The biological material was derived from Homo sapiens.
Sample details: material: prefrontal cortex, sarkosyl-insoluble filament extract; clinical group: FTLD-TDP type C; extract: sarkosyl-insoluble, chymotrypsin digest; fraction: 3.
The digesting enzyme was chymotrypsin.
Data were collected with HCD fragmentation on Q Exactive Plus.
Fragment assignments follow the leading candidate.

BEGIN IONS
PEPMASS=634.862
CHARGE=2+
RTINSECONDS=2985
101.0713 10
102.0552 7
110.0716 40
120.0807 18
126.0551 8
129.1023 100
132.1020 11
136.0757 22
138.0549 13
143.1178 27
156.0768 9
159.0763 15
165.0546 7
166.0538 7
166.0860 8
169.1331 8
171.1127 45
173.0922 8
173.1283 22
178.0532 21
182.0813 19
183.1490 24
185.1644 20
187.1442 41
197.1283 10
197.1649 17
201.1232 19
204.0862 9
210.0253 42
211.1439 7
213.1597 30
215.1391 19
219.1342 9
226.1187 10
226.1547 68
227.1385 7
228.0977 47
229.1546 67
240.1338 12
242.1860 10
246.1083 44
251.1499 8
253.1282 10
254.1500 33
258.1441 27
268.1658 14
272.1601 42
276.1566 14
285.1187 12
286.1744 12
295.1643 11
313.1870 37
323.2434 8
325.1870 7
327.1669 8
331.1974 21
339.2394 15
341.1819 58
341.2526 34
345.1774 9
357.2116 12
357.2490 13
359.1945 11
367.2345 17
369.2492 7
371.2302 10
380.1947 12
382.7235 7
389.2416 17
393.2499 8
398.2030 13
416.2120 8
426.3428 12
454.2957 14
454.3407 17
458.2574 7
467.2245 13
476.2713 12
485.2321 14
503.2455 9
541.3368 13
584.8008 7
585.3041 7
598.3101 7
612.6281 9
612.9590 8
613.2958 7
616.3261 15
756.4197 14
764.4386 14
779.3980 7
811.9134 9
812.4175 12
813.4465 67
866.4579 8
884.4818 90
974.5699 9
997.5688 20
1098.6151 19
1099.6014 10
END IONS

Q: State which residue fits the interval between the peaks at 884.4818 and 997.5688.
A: The peaks are 113.0870 apart, matching leucine or isoleucine (L/I) with residue mass 113.0841.

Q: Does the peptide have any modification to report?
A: No modifications to list.

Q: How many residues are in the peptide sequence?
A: Residues: 13.

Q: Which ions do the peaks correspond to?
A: 132.1020 -> y1 | 229.1546 -> y2 | 357.2490 -> y3 | 541.3368 -> y5 | 756.4197 -> y7 | 813.4465 -> y8 | 884.4818 -> y9 | 997.5688 -> y10 | 1098.6151 -> y11 | 171.1127 -> b2 | 272.1601 -> b3 | 211.1439 -> y2-H2O | 339.2394 -> y3-H2O | 254.1500 -> b3-H2O | 367.2345 -> b4-H2O | 143.1178 -> a2 | 268.1658 -> int ATL-H2O | 286.1744 -> int ATL | 313.1870 -> int SPK | 357.2116 -> int ATLA | 101.0713 -> Imm-Q

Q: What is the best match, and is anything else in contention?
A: VATLAGSQSPKPL
ID confidence: 99%

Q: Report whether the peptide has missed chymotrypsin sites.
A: Number missed: 1, directly after L4.

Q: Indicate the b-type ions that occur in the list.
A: b2 and b3.

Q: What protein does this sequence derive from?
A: Sodium-dependent proline transporter (SLC6A7, Q99884), residues 592 to 604.